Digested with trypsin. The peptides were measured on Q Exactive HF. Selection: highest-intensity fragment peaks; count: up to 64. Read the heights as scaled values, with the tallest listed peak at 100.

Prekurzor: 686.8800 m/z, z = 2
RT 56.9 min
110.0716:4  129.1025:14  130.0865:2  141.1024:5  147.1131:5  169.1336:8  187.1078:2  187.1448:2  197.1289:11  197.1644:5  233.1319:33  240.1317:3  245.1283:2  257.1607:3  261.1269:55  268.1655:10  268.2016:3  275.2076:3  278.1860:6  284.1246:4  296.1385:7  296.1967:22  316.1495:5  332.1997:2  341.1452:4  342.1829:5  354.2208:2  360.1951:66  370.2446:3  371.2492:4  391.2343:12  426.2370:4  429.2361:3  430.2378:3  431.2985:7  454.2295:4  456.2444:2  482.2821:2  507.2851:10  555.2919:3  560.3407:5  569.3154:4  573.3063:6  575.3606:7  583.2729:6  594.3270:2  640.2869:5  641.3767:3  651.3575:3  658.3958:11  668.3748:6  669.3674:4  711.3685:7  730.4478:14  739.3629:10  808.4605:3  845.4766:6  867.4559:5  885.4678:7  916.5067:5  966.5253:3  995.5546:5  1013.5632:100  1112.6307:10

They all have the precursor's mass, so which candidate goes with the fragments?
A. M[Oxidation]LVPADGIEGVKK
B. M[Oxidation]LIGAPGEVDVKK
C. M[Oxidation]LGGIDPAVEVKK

The peptide is M[Oxidation]LVPADGIEGVKK (A).

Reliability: confident, 99%
Interpreted peaks:
* 129.1025 = y1-H2O
* 130.0865 = y1-NH3
* 147.1131 = y1
* 197.1289 = b2-CH4SO
* 233.1319 = a2
* 261.1269 = b2
* 268.1655 = VPA internal
* 275.2076 = y2
* 284.1246 = PAD internal
* 296.1967 = b3-CH4SO
* 332.1997 = a3
* 341.1452 = PADG internal
* 342.1829 = b3-H2O
* 360.1951 = b3
* 431.2985 = y4
* 454.2295 = PADGI internal
* 507.2851 = y10++
* 560.3407 = y5
* 583.2729 = PADGIE internal
* 730.4478 = y7
* 845.4766 = y8
* 916.5067 = y9
* 995.5546 = y10-H2O
* 1013.5632 = y10
* 1112.6307 = y11